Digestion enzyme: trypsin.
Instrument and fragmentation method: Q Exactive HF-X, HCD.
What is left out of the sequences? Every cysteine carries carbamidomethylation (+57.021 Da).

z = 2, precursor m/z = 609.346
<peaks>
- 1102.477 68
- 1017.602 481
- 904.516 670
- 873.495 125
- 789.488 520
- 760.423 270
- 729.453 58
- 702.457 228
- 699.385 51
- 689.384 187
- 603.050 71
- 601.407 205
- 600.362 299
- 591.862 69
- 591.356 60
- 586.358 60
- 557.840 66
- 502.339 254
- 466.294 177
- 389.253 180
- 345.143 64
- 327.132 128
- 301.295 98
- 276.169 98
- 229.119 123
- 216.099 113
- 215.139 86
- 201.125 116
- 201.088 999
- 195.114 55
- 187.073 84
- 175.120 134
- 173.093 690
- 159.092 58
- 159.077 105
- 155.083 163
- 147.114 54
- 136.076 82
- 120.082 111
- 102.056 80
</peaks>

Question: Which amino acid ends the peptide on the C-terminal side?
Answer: Arginine [R].

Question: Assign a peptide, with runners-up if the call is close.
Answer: AELDSTVLLTR
Confidence: 99%

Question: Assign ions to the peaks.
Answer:
m/z 201.088: b2
m/z 173.093: a2
m/z 904.516: y8
m/z 789.488: y7
m/z 1017.602: y9
m/z 502.339: y4
m/z 702.457: y6
m/z 601.407: y5
m/z 389.253: y3
m/z 175.120: y1
m/z 229.119: int LD
m/z 201.125: int TV
m/z 276.169: y2
m/z 215.139: int LT
m/z 102.056: Imm-E

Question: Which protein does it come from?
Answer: Interleukin-11 (IL11, P20809), residues 37 to 47.

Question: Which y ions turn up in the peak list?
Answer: y1, y2, y3, y4, y5, y6, y7, y8 and y9.

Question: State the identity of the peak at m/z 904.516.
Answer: mz=904.516; ion=y8; description=the last 8 residues (DSTVLLTR), charge 1+

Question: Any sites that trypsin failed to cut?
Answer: None present.